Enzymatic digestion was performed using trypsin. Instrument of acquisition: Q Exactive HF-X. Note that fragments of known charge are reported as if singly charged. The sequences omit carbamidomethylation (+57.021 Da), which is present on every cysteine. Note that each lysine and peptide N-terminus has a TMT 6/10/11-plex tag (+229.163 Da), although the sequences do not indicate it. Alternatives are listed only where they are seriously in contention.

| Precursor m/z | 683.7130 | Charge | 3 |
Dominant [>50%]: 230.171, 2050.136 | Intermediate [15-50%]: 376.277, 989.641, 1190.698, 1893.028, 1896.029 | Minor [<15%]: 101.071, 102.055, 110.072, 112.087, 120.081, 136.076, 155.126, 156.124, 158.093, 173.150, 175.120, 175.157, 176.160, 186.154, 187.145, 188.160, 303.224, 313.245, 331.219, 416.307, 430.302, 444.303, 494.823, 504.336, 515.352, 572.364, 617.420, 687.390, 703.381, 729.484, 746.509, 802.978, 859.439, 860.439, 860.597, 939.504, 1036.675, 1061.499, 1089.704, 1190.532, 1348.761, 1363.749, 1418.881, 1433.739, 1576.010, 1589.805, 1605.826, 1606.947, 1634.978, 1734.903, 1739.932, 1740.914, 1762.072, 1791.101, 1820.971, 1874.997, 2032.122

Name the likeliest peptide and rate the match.
TIQDGDSDELTIKR [99%]

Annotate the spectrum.
Imm-Q (101.071) | Imm-E (102.055) | Imm-R-NH3 (112.087) | y1-NH3 (158.093) | y1 (175.120) | whole tag (230.171) | a1 (303.224) | b1 (331.219) | a2 (416.307) | y5 2+ (430.302) | b2 (444.303) | y6 2+ (494.823) | y2-NH3 (515.352) | b3 (572.364) | b4 (687.390) | y4-NH3 (729.484) | y4 (746.509) | b6 (859.439) | b8 (1061.499) | b9 (1190.532) | y8 (1190.698) | y12 (1605.826)

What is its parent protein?
Lysine-specific demethylase 3A (KDM3A, Q9Y4C1), residues 1149 to 1162.